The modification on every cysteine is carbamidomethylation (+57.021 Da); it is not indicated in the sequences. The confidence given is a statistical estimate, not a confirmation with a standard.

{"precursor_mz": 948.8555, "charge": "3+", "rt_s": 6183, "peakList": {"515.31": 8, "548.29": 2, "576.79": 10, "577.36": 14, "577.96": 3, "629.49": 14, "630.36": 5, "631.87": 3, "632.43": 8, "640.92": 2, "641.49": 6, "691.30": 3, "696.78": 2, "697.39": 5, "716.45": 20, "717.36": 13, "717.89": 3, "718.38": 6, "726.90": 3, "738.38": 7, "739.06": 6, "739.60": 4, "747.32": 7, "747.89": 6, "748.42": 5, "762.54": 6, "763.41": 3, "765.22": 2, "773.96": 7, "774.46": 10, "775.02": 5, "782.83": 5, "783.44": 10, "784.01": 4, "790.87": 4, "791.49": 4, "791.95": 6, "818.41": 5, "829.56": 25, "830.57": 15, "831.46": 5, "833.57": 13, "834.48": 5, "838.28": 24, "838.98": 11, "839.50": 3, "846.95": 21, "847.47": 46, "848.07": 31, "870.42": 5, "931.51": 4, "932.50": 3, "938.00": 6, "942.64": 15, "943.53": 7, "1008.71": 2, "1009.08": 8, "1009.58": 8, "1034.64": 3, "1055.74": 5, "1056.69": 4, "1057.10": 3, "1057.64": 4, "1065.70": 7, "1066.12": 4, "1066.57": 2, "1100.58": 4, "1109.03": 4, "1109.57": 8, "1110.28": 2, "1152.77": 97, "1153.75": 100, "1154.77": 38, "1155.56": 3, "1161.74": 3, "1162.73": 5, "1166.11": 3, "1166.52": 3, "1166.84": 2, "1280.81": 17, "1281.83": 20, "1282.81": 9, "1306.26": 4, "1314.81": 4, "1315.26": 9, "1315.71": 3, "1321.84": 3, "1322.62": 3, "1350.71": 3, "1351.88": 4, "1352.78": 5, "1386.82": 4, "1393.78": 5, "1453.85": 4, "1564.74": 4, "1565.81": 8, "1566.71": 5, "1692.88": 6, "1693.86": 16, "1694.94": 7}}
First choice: IGLVHLEALSQCATAQPIIISNPTVAK
Chance of being right: 99%
Monoisotopic mass: 2843.5579 Da; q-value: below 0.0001
Marked peaks:
  1152.77 y11
  829.56 y8
  838.28 b16-H2O²⁺
  846.95 b16²⁺
  716.45 y7
  1280.81 y12
  942.64 y9
  830.57 y8+i
  629.49 y6
  833.57 b8
  576.79 y11²⁺
  515.31 y5
  943.53 y9+i
  1692.88 b16
  630.36 y6+i
  1055.74 y10
  834.48 b8+i
  1351.88 y13
  1056.69 y10+i
  1321.84 b12
  1161.74 b11
  1008.71 b19²⁺

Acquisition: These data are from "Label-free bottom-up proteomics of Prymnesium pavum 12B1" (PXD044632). This sample is of Prymnesium parvum origin. Sample conditions: strain: 12B1; material: lyophilized cell pellet; extract: tryptic peptides (urea/SDS lysate). Cleavage enzyme: trypsin. The fragmentation method was CID, and the measurements were made on Orbitrap Fusion. Fragment m/z values are accurate only to about 0.5.